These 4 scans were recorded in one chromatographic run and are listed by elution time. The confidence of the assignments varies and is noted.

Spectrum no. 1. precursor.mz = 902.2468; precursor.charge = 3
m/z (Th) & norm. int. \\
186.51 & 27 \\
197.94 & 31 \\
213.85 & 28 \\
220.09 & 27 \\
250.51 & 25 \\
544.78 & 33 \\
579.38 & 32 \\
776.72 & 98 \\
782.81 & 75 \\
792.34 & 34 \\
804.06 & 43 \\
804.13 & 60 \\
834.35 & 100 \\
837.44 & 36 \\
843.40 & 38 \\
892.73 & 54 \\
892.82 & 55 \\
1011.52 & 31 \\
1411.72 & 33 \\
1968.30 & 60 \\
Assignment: not identified

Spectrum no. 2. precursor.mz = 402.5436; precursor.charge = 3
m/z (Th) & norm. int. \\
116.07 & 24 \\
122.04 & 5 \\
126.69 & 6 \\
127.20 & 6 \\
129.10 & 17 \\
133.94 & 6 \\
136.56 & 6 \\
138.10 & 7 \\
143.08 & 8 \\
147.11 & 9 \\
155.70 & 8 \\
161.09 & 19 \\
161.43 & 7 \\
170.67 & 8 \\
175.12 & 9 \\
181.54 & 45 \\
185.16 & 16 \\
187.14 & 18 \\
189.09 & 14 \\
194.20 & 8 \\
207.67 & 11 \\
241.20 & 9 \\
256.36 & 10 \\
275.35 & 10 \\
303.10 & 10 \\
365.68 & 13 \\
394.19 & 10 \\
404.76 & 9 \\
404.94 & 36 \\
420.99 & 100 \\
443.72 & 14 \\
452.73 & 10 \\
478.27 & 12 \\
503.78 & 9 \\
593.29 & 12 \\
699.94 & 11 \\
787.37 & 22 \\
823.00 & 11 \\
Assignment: unassigned

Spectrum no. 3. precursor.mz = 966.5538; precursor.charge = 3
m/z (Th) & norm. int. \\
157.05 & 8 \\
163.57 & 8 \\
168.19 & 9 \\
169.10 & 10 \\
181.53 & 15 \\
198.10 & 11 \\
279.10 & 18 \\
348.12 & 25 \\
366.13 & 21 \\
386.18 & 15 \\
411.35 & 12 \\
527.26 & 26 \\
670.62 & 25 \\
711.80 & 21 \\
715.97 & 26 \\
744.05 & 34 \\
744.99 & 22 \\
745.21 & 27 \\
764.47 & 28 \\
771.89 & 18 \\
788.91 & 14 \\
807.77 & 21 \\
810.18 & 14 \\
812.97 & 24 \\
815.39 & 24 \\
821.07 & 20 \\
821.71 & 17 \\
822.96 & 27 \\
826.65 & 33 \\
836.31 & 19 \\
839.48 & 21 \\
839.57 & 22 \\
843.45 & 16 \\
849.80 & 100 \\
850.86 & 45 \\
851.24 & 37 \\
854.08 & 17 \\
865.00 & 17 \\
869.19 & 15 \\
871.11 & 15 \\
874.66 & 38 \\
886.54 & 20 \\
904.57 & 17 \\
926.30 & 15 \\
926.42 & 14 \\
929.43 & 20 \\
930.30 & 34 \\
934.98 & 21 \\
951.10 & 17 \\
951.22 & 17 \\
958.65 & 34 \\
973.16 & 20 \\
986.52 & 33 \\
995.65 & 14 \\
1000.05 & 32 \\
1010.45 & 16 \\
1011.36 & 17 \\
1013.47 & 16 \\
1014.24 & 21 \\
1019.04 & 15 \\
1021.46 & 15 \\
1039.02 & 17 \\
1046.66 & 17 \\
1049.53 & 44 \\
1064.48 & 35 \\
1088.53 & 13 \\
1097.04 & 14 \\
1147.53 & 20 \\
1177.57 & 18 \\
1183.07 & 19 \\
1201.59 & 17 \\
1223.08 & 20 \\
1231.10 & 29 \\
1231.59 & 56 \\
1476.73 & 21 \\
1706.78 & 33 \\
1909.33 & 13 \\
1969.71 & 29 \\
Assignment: no confident match

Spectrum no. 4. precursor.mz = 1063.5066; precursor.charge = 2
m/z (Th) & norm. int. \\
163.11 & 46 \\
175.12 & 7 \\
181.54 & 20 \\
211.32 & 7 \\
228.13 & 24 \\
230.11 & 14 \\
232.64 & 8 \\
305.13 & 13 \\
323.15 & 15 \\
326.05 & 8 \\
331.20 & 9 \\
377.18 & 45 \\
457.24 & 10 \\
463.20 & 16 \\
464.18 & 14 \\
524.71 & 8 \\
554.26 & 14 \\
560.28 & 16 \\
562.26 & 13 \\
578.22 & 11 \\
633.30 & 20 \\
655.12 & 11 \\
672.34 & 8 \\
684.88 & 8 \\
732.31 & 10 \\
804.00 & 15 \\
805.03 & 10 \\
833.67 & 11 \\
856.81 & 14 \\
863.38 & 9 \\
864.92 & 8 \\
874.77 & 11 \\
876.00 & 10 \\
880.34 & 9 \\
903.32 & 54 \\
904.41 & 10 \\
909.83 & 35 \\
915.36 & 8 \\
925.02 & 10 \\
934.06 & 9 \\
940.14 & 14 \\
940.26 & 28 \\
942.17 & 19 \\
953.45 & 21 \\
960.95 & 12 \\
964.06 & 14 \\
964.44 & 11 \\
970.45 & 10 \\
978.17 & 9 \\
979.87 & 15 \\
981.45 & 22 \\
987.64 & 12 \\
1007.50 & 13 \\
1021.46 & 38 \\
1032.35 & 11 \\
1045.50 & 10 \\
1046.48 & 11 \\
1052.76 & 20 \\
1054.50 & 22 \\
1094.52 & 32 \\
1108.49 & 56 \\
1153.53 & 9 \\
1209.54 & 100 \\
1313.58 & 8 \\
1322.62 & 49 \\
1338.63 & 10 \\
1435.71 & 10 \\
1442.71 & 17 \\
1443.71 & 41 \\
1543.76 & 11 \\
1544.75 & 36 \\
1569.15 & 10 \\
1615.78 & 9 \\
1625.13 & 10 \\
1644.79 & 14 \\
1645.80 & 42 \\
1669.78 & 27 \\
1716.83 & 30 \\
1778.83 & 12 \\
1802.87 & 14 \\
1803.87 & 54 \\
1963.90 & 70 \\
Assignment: not identified

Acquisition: The sample material stems from Homo sapiens. Recorded for this sample: strain: JVM2; material: nuclear protein extract; genotype: BioID2 only (control); treatment: doxycycline 0.1 ug/mL and biotin 50 uM; time: 24 h; extract: streptavidin pull-down of biotinylated proteins. Enzymatic digestion was performed using trypsin. The fragmentation method was HCD, and the measurements were made on Orbitrap Fusion Lumos.